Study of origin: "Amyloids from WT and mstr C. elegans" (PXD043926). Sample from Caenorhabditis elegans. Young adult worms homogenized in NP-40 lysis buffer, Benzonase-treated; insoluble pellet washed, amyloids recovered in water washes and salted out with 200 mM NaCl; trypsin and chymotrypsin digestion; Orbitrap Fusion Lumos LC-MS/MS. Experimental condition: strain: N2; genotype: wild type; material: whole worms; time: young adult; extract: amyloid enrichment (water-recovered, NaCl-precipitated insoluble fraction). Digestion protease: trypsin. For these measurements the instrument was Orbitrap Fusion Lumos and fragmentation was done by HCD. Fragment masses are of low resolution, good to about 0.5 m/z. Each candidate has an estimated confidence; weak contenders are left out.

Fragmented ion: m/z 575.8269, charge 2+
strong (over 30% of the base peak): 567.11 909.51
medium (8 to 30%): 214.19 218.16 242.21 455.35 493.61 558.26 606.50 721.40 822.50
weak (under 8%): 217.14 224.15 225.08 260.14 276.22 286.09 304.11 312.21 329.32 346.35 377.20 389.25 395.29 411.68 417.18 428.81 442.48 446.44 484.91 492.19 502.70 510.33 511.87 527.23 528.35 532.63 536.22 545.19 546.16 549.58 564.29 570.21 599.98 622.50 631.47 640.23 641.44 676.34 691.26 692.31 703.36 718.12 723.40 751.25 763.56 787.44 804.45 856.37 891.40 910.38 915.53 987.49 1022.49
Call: QLSTDLFKAK (prob. 99%)
Modifications: none
Elemental formula: C52H87N13O16
Monoisotopic mass: 1149.6394 Da
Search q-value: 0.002
Stretches of unproven order: L6-F7, A9-K10
Peak labels:
- prec-H2O^2, 567.11
- y(8), 909.51
- a(2), 214.19
- y(6), 721.40
- y(5), 606.50
- y(2), 218.16
- y(8)^2, 455.35
- y(7), 822.50
- b(2), 242.21
- y(3), 346.35
- b(2)-H2O, 224.15
- b(5)-H2O, 527.23
- b(6)-NH3, 641.44
- b(7)-H2O, 787.44
- b(8)-H2O, 915.53
- b(3)-NH3, 312.21
- b(9)-NH3, 987.49
- y(9)^2, 511.87
- y(8) iso1, 910.38
- y(7)-H2O, 804.45